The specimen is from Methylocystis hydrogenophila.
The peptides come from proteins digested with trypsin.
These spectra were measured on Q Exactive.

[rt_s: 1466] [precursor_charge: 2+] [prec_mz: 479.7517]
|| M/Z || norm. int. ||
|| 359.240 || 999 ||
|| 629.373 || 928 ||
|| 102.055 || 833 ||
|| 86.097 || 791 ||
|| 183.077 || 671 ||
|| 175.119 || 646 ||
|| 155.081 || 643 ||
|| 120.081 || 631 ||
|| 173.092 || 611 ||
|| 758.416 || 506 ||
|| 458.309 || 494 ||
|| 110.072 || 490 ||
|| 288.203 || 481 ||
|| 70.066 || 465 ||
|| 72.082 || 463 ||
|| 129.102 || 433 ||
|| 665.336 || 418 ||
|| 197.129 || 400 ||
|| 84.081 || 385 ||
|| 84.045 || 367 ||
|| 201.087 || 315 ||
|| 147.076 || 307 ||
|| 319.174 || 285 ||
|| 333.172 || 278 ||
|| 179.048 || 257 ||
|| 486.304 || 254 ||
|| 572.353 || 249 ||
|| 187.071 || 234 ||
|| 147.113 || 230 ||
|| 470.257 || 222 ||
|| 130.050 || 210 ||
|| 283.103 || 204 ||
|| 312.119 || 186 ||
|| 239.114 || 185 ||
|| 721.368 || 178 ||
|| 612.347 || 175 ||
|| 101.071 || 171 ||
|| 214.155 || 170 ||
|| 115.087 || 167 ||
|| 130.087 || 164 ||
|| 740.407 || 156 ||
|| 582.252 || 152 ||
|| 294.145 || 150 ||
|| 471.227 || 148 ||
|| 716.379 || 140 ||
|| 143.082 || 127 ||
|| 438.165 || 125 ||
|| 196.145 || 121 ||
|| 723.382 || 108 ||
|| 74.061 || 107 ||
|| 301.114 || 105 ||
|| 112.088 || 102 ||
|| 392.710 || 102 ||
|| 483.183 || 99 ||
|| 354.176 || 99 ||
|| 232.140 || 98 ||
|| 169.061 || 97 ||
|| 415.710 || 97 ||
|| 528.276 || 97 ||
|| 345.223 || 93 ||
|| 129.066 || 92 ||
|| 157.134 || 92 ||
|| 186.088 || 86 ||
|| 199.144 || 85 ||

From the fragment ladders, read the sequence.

Converting the precursor at m/z 479.7517 (2+) to neutral mass gives 957.489 Da.

y series, read from the C-terminus, starting from water plus a proton (19.018):
y1 175.119: +156.101 = R
y2 288.203: +113.084 = L/I
y3 359.240: +71.037 = A
y4 458.309: +99.069 = V
y5 572.353: +114.044 = N
y6 629.373: +57.020 = G
y7 758.416: +129.043 = E
MH+ - last y ion: 200.08 = possibly A + E

Reading, N- to C-terminus: [200.08 Da]EGNVALR (unresolved stretches are given as masses). I and L are not distinguished.

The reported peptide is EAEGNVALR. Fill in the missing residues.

200.08 Da is EA, whose residues add up to 200.080.
The peptide's calculated mass is 957.488 Da.

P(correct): 99%
Peak annotations:
y3: 359.24
y6: 629.37
a1: 102.06
L/I immonium: 86.10
b2-H2O: 183.08
y1: 175.12
a2: 173.09
y7: 758.42
y4: 458.31
y2: 288.20
V immonium: 72.08
E-H2O immonium: 84.05
b2: 201.09
y5: 572.35
int(EG): 187.07
int(EGN-H2O): 283.10
b3-H2O: 312.12
y6-NH3: 612.35
y7-H2O: 740.41
b6-H2O: 582.25
int(EGN): 301.11
R-NH3 immonium: 112.09
b5-H2O: 483.18
int(EG-H2O): 169.06